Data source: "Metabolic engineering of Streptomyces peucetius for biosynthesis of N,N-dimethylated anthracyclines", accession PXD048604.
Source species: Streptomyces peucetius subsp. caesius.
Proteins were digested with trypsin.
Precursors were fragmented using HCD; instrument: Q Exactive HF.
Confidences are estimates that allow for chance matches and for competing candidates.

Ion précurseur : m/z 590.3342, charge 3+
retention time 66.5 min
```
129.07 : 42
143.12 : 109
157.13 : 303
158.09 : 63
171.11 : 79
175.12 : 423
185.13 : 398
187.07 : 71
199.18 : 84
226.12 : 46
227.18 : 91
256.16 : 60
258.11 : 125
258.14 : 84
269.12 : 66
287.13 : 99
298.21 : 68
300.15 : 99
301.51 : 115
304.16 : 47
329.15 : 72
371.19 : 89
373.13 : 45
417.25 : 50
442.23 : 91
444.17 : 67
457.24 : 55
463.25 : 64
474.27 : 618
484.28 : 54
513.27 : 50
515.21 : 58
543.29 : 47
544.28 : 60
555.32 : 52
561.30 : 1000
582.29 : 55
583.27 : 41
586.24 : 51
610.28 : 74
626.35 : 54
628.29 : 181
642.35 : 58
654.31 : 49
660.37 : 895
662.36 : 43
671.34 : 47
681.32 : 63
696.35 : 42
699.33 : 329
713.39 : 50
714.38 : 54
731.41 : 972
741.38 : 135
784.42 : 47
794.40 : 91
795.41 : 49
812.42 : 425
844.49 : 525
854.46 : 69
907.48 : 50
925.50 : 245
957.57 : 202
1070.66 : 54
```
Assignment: LAAGEADALLLAVSGLER - firm, 99%
PTMs: none | Elemental formula: C77H133N21O26 | Theoretical neutral mass: 1767.9731 Da | Precursor mass error: +4.4 ppm | Matched intensity: 87% | Observed mass: 1767.981 Da
Fragment assignments:
129.07  internal-AG
143.12  internal-AV-CO
157.13  a2
158.09  y1-NH3
171.11  internal-AV
175.12  y1
185.13  b2
187.07  internal-GE
199.18  internal-LL-CO
227.18  internal-LL
256.16  b3
258.11  internal-AGE
258.14  internal-AVS
287.13  y2-NH3
298.21  internal-ALL
300.15  internal-DAL
304.16  y2
329.15  internal-AAGE
371.19  internal-ADAL
373.13  internal-GEAD
417.25  y3
442.23  b5
457.24  y4-NH3
474.27  y4
513.27  b6
543.29  y5-H2O
544.28  y5-NH3
561.30  y5
610.28  b7-H2O
628.29  b7
642.35  y6-H2O
660.37  y6
671.34  a8
681.32  b8-H2O
699.33  b8
714.38  y7-NH3
731.41  y7
784.42  y16-NH3^2
812.42  b9
844.49  y8
907.48  b10-H2O
925.50  b10
957.57  y9
1070.66  y10